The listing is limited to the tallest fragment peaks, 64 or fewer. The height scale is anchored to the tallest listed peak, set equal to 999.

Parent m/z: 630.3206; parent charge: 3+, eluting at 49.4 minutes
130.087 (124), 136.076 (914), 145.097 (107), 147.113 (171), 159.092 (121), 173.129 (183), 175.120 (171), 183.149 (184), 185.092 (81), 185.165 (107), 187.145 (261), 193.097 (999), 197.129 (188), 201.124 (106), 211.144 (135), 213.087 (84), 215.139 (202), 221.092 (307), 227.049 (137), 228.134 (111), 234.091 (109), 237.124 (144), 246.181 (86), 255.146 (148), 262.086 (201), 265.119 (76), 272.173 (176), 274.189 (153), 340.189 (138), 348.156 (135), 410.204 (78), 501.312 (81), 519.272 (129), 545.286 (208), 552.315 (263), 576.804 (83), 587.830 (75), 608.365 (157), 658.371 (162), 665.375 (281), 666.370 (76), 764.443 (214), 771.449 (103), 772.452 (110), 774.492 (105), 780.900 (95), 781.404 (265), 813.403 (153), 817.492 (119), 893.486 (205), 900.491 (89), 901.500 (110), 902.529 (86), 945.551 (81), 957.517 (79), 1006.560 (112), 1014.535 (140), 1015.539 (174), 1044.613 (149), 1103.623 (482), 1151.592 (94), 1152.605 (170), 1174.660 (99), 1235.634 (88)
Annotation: {"y1": 147.113, "y2": 246.181, "y6": 665.375, "y7": 764.443, "y8": 893.486, "y10": 1103.623, "y10(2+)": 552.315, "y11": 1174.660, "y11(2+)": 587.830, "b2": 221.092, "y1-NH3": 130.087, "a2": 193.097, "int(PLE)": 340.189, "imm. Y": 136.076}
Peptide: GYETTYAPLEVGPHQVK (confidence 99%)
Mods: none
Molecular formula: C86H129N21O27
Error: +1.7 ppm
Share of listed intensity explained: 40%
Apparently also in the isolation window: TC(cam)PGTAM(ox)HNEIISWPR [z=3] - y1 175.120, b2 262.086, y2 272.173, y4 545.286, y5 658.371, y6 771.449, y7 900.491, y8 1014.535, y9 1151.592

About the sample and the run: The origin of the sample is Dreissena polymorpha. The digestion used trypsin. Which instrument? Q Exactive HF.